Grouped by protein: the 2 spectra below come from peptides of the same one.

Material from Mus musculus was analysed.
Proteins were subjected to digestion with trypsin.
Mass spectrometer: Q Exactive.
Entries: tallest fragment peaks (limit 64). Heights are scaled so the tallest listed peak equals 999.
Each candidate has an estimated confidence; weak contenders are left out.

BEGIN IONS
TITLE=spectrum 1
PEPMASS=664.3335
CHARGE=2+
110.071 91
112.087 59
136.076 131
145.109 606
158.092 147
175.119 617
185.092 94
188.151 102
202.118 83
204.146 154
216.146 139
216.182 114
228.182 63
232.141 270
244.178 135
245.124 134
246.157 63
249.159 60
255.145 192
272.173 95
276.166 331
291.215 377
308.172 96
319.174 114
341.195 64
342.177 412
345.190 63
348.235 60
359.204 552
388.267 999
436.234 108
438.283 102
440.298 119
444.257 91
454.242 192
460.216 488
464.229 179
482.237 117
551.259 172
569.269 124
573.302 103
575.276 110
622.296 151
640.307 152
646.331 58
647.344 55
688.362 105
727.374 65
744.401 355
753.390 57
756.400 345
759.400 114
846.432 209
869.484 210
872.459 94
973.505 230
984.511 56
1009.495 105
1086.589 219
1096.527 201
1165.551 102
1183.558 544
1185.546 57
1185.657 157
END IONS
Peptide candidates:
#1 (+144.10)-SSYSALSEPSR (99%)
Marked peaks: 112.087 is imm(R-NH3), 136.076 is imm(Y), 145.109 is tag ion, 158.092 is y1-NH3, 175.119 is y1, 204.146 is a1, 232.141 is b1, 245.124 is y2-NH3, 319.174 is b2, 341.195 is y3-H2O, 342.177 is y3-NH3, 359.204 is y3, 454.242 is a3, 464.229 is b3-H2O, 482.237 is b3, 551.259 is b4-H2O, 569.269 is b4, 575.276 is y5, 622.296 is b5-H2O, 640.307 is b5, 688.362 is y6, 753.390 is b6, 759.400 is y7, 846.432 is y8, 1009.495 is y9, 1096.527 is y10

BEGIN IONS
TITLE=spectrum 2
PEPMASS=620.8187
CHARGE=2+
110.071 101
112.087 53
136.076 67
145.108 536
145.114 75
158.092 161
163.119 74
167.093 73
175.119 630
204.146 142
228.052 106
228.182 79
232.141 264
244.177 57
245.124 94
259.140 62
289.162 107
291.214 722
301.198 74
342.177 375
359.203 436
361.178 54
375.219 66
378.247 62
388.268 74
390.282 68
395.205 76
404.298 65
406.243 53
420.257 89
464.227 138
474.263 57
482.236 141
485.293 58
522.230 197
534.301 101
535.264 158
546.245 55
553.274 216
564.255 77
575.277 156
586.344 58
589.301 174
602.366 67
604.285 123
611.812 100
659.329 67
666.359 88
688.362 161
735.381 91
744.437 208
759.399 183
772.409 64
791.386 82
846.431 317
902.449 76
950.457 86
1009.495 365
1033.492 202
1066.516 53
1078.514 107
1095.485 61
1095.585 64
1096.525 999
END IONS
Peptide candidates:
#1 (+144.10)-SYSALSEPSR (99%)
Marked peaks: 112.087 is imm(R-NH3), 136.076 is imm(Y), 145.108 is tag ion, 158.092 is y1-NH3, 175.119 is y1, 204.146 is a1, 232.141 is b1, 245.124 is y2-NH3, 342.177 is y3-NH3, 359.203 is y3, 395.205 is b2, 464.227 is b3-H2O, 482.236 is b3, 535.264 is b4-H2O, 553.274 is b4, 575.277 is y5, 611.812 is parent-H2O++, 666.359 is b5, 688.362 is y6, 735.381 is b6-H2O, 759.399 is y7, 846.431 is y8, 1009.495 is y9, 1066.516 is b9

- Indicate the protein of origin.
  Enoyl-[acyl-carrier-protein] reductase, mitochondrial (Mecr, Q9DCS3).

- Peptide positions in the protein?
  SSYSALSEPSR (32-42), SYSALSEPSR (33-42).

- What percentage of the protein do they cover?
  The coverage comes to 11 of 373 residues, or 3%.